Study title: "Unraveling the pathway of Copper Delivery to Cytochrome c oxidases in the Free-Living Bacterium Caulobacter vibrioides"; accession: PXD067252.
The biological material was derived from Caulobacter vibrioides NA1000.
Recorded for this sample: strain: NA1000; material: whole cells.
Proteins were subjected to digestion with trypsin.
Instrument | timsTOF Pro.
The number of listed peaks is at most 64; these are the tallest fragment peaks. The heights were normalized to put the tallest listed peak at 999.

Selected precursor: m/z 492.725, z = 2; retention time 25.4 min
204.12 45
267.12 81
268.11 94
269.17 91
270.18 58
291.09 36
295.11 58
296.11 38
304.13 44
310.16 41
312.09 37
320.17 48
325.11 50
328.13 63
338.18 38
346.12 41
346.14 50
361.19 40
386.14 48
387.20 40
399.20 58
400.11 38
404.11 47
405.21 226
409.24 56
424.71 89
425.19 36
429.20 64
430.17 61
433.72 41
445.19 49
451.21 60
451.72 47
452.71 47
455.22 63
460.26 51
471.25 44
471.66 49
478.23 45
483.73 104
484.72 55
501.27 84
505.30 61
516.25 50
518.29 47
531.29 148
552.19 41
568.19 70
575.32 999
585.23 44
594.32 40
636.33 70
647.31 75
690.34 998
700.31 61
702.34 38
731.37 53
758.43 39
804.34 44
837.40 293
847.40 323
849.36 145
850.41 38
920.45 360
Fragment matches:
405.21,y3 +TER
518.29,y4 +L
575.32,y5 +G
690.34,y6 +D
837.40,y7 +F
295.11,b2 +M(ox)F
387.20,y3-H2O
501.27,y4-NH3
346.14,b3-CH4SO
516.25,b5-CH4SO
267.12,a2
483.73,prec-H2O(2+)
Leading candidate: M(ox)FDGLTER [almost certain, 99%]
Backbone bonds with an ion: 5 of 7
Source protein: Signal recognition particle protein (srp, A0A0H3CCF4)
Residues whose order the peaks leave open: T6-R8